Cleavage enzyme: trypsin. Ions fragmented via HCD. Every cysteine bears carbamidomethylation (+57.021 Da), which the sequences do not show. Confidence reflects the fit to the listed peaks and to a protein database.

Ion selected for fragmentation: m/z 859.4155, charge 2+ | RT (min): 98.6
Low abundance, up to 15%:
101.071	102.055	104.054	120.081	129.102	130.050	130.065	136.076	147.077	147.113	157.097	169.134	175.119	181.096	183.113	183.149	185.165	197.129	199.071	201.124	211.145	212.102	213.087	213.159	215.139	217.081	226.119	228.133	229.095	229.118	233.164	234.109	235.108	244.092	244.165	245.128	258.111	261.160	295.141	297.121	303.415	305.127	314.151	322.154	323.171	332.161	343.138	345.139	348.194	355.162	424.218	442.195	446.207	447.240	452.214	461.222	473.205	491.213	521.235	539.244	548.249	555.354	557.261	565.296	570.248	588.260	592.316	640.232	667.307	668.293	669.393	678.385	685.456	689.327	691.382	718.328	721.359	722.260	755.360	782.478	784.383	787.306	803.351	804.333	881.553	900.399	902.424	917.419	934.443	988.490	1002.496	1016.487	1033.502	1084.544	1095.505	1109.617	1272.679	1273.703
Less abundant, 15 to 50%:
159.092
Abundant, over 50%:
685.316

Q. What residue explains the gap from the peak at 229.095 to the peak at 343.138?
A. Spacing 114.043 -> asparagine (N), residue mass 114.043.

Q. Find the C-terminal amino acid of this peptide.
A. Q, that is, glutamine.

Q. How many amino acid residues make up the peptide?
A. Number of residues: 15.

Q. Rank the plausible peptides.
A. {"NNNPFSFLVPPQESQ": 0.99}

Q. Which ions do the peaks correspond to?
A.
147.077  y1
234.109  y2
491.213  y4
588.260  y5
685.316  y6
784.383  y7
229.095  b2
343.138  b3
934.443  b8
1033.502  b9
130.050  y1-NH3
217.081  y2-NH3
345.139  y3-H2O
473.205  y4-H2O
570.248  y5-H2O
667.307  y6-H2O
668.293  y6-NH3
803.351  b7-H2O
804.333  b7-NH3
917.419  b8-NH3
1016.487  b9-NH3
169.134  internal VP-CO
185.165  internal LV-CO
197.129  internal VP
212.102  internal NP
213.159  internal LV
226.119  internal PQ
233.164  internal FL-CO
235.108  internal FS
245.128  internal PF
258.111  internal QE
261.160  internal FL
314.151  internal PFS-H2O
323.171  internal PPQ
332.161  internal PFS
348.194  internal SFL
355.162  internal PQE
442.195  internal PQES
446.207  internal NPFS
452.214  internal PPQE
539.244  internal PPQES
592.316  internal PFSFL
691.382  internal PFSFLV
101.071  imm Q
102.055  imm E
120.081  imm F

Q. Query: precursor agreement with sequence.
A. Referenced to the computed m/z of 859.4127, the error is +3.3 ppm.